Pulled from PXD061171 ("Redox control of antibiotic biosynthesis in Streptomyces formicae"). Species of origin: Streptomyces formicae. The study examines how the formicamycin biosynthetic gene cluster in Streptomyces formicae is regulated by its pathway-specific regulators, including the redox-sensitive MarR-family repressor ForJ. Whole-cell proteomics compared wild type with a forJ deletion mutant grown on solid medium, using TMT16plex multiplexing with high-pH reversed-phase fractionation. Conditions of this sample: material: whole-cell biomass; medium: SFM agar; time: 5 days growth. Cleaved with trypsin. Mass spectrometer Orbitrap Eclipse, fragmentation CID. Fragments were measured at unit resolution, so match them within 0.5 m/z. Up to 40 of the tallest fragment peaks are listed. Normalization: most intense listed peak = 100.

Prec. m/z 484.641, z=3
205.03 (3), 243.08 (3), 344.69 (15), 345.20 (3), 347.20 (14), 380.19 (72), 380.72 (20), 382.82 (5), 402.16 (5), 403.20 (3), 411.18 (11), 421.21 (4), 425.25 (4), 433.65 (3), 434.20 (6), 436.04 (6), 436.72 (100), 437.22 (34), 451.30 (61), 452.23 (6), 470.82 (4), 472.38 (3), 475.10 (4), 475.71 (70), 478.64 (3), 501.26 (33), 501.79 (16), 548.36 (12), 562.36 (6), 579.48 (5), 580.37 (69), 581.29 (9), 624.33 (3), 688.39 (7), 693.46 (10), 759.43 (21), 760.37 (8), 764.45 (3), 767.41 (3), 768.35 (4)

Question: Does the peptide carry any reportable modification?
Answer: Yes, the peptide carries a TMTpro tag on the N-terminus and a TMTpro tag on K9.

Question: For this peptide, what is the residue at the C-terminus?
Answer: K (lysine).

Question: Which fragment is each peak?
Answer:
344.69	b5^2
347.20	y3^2
380.19	b6^2
382.82	y4^2
436.72	b7^2
451.30	y1
452.23	y1 13C
501.26	b8^2
562.36	y2-H2O
580.37	y2
581.29	y2 13C
688.39	b5
693.46	y3
759.43	b6
760.37	b6 13C
764.45	y4

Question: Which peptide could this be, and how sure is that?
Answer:
1. [TMTpro]-VAAAAALEK[TMTpro] (very strong)

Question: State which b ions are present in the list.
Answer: b5, b6, b7 and b8.

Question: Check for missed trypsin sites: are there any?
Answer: No, none.

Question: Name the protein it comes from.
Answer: Probable helicase HelY (KY5_1432c, A0A291Q3V7), residues 566 to 574.

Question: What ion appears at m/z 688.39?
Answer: At m/z 688.39: b5, corresponding to the first 5 residues (VAAAA), charge 1+.